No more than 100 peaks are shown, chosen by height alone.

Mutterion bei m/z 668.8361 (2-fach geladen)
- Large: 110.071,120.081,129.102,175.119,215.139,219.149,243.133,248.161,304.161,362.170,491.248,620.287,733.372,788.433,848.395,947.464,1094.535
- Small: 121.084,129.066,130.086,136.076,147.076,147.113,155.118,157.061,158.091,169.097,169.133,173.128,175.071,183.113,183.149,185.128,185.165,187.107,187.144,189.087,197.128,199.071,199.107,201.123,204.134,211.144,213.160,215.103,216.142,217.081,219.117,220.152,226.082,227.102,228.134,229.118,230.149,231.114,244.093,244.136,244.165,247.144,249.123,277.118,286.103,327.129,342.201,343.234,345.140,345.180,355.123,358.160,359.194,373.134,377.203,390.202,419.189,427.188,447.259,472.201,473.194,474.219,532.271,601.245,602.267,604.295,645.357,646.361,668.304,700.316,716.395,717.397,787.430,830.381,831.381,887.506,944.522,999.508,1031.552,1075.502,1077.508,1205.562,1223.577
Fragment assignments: 120.081 Imm-F, 121.084 Imm-F isotope, 129.102 y1-H2O, 130.086 y1-NH3, 147.113 y1, 187.107 internal VD-CO, 201.123 internal DI-CO, 215.103 internal VD, 215.139 a2, 216.142 a2 isotope, 219.149 internal FV-CO, 220.152 internal FV-CO isotope, 226.082 internal EN-H2O, 229.118 internal DI, 230.149 y2-H2O, 243.133 b2, 244.093 internal EN, 244.136 b2 isotope, 247.144 internal FV, 248.161 y2, 249.123 internal EF-CO, 277.118 internal EF, 327.129 internal NET-H2O, 345.140 internal NET, 355.123 internal ENE-H2O, 358.160 internal DIE, 359.194 y3-H2O, 362.170 internal FVD, 373.134 internal ENE, 377.203 y3, 390.202 b3, 472.201 internal DIEN, 474.219 y4-NH3, 491.248 y4, 604.295 b5, 620.287 y5, 733.372 y6, 830.381 y7-H2O, 848.395 y7, 947.464 y8, 1077.508 y9-NH3, 1094.535 y9, 1205.562 y10-H2O, 1223.577 y10
Suggested sequence: IEFVDIENETK, very high, 99%
Modified residues: none | Monoisotopic mass: 1335.6558 Da | Bonds covered: 10 of 10 | Neutral mass: 1335.658 Da | Order not shown by the fragments: none

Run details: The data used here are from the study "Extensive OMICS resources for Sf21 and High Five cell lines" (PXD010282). Species listed for the study: Spodoptera frugiperda and Trichoplusia ni. Conditions of this sample: strain: Sf21; material: cells; extract: tryptic peptides, high pH reversed-phase prefractionated; method: MaxQuant Andromeda peak list, HCD FTMS. Proteolysis was carried out with trypsin. Fragment m/z values are singly charged equivalents where a charge could be assigned, and as recorded otherwise.